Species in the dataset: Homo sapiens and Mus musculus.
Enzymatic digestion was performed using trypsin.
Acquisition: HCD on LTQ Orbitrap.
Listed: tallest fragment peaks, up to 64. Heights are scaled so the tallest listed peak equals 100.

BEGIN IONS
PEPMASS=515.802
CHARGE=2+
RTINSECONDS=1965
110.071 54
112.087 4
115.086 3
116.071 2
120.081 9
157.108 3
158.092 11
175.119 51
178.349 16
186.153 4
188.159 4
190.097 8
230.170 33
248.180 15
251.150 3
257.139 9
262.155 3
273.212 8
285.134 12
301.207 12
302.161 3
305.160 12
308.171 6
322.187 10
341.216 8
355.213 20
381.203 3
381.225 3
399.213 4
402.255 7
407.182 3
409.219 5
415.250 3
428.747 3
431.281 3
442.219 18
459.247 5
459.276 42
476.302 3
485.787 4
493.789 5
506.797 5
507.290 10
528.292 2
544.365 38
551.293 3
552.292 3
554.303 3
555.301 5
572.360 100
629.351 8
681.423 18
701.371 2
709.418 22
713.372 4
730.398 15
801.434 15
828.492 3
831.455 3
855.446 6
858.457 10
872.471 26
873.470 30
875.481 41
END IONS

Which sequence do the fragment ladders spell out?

Precursor at m/z 515.802 and 2+, hence neutral mass 1029.589 Da.

The y ions, taken from the C-terminus, build up from water plus a proton (19.018):
y1 175.119: +156.101 = R
y2 322.187: +147.068 = F
y3 459.247: +137.060 = H
y5 629.351: +170.104 = a gap consistent with A + V, or G + L/I
y6 730.398: +101.047 = T
From the last y ion to the intact peptide (MH+): 300.20 = A with the terminal +229.16

b ions read from the N-terminal end; the starting point is a proton (1.007):
b1 301.207: +300.200 = A with the terminal +229.16
b2 402.255: +101.048 = T
b3 459.276: +57.021 = G
b4 572.360: +113.084 = L/I
b5 709.418: +137.058 = H
Taking water and the last b ion from MH+ leaves 303.17 = a gap consistent with F + R

Sequence matched: (tmt)-ATGLHFR (theoretical mass 1029.592 Da). The masses do not tell L from I, so that choice is not read from the ladders.

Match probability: 0.99
Peaks accounted for:
b4 572.36
immonium H 110.07
y1 175.12
b3 459.28
a4 544.37
cleaved tag 230.17
b5 709.42
b5++ 355.21
a5 681.42
y3-NH3 442.22
y6 730.40
int(HF) 285.13
b1 301.21
y2-NH3 305.16
y1-NH3 158.09
y2 322.19
parent-NH3++ 507.29
immonium F 120.08
int(HF-CO) 257.14
y5 629.35
a1 273.21
b2 402.26
int(GLH) 308.17
int(TGLH) 409.22
y3 459.25
y4-NH3 555.30
parent-H2O++ 506.80
y6-NH3 713.37
immonium R-NH3 112.09
int(LH) 251.15
a3 431.28
y1-H2O 157.11
b6++ 428.75